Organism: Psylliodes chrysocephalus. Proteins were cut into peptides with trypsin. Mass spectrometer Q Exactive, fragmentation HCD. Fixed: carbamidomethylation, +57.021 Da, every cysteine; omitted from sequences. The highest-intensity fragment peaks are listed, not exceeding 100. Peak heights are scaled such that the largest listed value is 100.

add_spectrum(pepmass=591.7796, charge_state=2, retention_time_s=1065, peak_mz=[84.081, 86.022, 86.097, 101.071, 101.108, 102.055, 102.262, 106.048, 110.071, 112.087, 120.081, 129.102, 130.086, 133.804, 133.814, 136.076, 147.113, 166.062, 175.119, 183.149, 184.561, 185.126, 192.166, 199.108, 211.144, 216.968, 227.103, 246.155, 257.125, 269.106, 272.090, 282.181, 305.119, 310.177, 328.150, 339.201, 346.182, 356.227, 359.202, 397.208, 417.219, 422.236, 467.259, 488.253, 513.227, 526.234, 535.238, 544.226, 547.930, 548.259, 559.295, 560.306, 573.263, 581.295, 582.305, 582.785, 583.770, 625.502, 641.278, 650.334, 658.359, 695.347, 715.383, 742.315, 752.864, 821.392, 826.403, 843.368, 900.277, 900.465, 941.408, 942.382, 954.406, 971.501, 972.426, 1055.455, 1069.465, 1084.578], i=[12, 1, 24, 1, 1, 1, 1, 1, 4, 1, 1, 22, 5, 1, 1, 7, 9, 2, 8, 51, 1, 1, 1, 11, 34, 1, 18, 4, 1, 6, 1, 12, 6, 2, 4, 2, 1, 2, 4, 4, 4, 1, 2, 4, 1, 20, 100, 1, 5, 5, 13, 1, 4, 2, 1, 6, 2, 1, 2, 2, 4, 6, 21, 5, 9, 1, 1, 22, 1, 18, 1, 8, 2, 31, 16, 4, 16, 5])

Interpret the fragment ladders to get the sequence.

At charge 2+, a precursor m/z of 591.7796 gives a neutral mass of 1181.545 Da.

y series, read from the C-terminus, starting from water plus a proton (19.018):
y1 147.113: +128.095 = K
y2 310.177: +163.064 = Y
y3 397.208: +87.031 = S
y5 641.278: +244.070 = possibly D + E, or M(+15.99) + P (order not shown)
y7 843.368: +202.090 = possibly A + M, or T + T (order not shown)
y8 972.426: +129.058 = E
y9 1069.465: +97.039 = P
Mass difference, last y ion to MH+: 113.09 = L/I

Together the steps give LPE[202.090 Da][244.070 Da]SYK, with each open stretch written as its mass. Mass does not tell L from I, so L stands for either.

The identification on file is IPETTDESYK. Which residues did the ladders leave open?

The gap of 202.090 is TT, calculated 202.095.
The gap of 244.070 is DE, calculated 244.070.
The whole peptide comes to 1181.545 Da, against 1181.545 measured.

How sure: 0.99
Annotated peaks:
y1: 147.113
y2: 310.177
y3: 397.208
y5: 641.278
y7: 843.368
y8: 972.426
y9: 1069.465
y9++: 535.238
b2: 211.144
y1-H2O: 129.102
y1-NH3: 130.086
y8-H2O: 954.406
y9-H2O++: 526.234
a2: 183.149
internal PE-CO: 199.108
internal PE: 227.103
internal PET: 328.150
internal PETTD: 544.226
Imm-K-NH3: 84.081
Imm-L/I: 86.097
Imm-K: 101.108
Imm-E: 102.055
Imm-Y: 136.076